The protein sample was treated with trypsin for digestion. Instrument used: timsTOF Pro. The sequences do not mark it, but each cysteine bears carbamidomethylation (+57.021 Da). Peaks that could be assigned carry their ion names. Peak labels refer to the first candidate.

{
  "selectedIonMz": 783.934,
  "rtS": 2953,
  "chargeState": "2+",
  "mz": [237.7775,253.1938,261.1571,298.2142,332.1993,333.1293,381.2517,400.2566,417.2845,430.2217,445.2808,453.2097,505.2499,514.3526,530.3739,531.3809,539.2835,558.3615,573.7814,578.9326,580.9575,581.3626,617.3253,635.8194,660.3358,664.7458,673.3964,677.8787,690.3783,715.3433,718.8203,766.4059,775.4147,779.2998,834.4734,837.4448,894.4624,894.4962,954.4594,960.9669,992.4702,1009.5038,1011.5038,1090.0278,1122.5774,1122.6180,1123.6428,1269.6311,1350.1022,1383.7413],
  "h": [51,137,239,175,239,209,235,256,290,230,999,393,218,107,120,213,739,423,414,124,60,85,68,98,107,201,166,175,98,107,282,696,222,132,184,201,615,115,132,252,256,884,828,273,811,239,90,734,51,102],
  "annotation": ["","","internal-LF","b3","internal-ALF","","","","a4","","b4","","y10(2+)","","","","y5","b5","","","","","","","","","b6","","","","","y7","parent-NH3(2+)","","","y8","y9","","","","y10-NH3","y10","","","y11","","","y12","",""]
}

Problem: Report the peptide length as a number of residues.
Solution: 15 residues.

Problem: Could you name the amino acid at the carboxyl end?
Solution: It is lysine (K).

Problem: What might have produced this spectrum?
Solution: LALFIDGANLYSAAK
Match probability: 99%

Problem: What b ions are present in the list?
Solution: b3, b4, b5 and b6.